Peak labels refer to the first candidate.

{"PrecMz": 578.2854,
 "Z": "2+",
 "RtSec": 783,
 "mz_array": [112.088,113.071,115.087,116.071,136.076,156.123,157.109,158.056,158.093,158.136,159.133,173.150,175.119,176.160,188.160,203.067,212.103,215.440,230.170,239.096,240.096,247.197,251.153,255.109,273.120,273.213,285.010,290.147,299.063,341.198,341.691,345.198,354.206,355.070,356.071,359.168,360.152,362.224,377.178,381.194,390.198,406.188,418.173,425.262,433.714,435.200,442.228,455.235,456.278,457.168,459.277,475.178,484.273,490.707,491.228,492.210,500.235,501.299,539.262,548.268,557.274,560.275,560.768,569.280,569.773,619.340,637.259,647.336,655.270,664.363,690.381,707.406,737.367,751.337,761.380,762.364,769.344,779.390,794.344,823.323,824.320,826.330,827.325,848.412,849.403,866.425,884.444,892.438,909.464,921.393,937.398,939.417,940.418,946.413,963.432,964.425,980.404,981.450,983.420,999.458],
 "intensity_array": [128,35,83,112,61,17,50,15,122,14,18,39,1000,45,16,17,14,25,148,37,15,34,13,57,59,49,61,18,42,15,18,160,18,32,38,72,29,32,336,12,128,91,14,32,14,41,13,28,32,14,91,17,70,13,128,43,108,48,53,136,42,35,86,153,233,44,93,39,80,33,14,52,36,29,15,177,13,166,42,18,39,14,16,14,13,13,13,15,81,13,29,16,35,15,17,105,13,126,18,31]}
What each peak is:
m/z 112.088: R-NH3 immonium
m/z 136.076: Y immonium
m/z 157.109: y1-H2O
m/z 158.093: y1-NH3
m/z 175.119: y1
m/z 203.067: int(DS)
m/z 230.170: whole tag
m/z 273.120: y2-NH3
m/z 290.147: y2
m/z 345.198: b1
m/z 359.168: y3-H2O
m/z 360.152: y3-NH3
m/z 377.178: y3
m/z 381.194: b4-H2O++
m/z 390.198: b4++
m/z 406.188: y6++
m/z 433.714: b5++
m/z 435.200: int(RYD)
m/z 475.178: y4-NH3
m/z 484.273: b2-NH3
m/z 491.228: b6++
m/z 492.210: y4
m/z 501.299: b2
m/z 569.280: parent-H2O++
m/z 569.773: parent-NH3++
m/z 637.259: y5-H2O
m/z 647.336: b3-NH3
m/z 655.270: y5
m/z 664.363: b3
m/z 761.380: b4-H2O
m/z 762.364: b4-NH3
m/z 779.390: b4
m/z 794.344: y6-NH3
m/z 848.412: b5-H2O
m/z 849.403: b5-NH3
m/z 866.425: b5
m/z 963.432: b6-H2O
m/z 964.425: b6-NH3
m/z 981.450: b6
What it could be: {"(tmt)-DRYDSDR": 0.99}
Formula: C44[13C]4H75N14[15N]O18; Precursor mass error: +3.8 ppm; Explained intensity: 66%; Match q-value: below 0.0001; Source protein: Eukaryotic translation initiation factor 4B (Eif4b, Q8BGD9); Protein positions: 226-232; Organism: Mus musculus; Neutral mass: 1154.556 Da; Stretches of unproven order: none

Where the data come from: Sampled organism(s): Mus musculus. Conditions of this sample: material: skeletal muscle. The protease used was trypsin. Spectra from Q Exactive HF.